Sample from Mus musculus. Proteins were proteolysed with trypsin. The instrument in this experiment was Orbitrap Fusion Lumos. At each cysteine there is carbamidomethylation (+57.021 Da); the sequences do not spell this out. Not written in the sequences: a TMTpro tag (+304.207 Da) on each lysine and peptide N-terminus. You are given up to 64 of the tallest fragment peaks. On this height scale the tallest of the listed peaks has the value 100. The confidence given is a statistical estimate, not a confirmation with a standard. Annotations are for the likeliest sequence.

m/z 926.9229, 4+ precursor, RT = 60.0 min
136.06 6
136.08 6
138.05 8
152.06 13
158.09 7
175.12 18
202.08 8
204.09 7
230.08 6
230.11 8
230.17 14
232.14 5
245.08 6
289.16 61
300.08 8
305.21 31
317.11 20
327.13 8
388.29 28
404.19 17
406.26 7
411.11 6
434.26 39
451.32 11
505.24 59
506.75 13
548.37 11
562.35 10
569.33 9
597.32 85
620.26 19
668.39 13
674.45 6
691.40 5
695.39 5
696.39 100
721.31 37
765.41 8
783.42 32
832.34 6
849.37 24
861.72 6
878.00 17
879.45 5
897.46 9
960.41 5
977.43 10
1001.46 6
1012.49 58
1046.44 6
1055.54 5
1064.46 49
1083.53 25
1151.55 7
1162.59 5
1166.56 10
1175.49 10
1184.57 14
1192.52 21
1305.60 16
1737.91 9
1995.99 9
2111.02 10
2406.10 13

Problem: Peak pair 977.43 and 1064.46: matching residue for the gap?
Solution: Here the gap is 87.03, a match for serine (S) with its residue mass of 87.03.

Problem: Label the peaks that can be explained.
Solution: 136.08 (Y immonium) | 158.09 (y1-NH3) | 175.12 (y1) | 202.08 (internal SN) | 230.08 (internal ND) | 230.11 (internal TQ) | 232.14 (y2) | 245.08 (internal DE) | 289.16 (y3) | 305.21 (cleaved tag) | 317.11 (internal SND) | 404.19 (y4) | 406.26 (a1) | 434.26 (b1) | 505.24 (y5) | 562.35 (internal EK) | 569.33 (a2) | 597.32 (b2) | 620.26 (y6) | 668.39 (a3) | 674.45 (internal KLQ) | 691.40 (internal EEK) | 696.39 (b3) | 721.31 (y7) | 765.41 (b4-H2O) | 783.42 (b4) | 832.34 (y8-NH3) | 849.37 (y8) | 879.45 (b5-H2O) | 897.46 (b5) | 960.41 (y9-NH3) | 977.43 (y9) | 1012.49 (b6) | 1046.44 (y10-H2O) | 1055.54 (a7) | 1064.46 (y10) | 1083.53 (b7) | 1151.55 (b15-H3PO4++) | 1166.56 (b8-H2O) | 1175.49 (y11-NH3) | 1184.57 (b8) | 1192.52 (y11) | 1305.60 (y12) | 1737.91 (y13) | 1995.99 (y15) | 2111.02 (y16)

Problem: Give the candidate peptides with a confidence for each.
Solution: EYVSNDATQS[Phospho]DDEEKLQSQQTDTDGGR - confident, 98%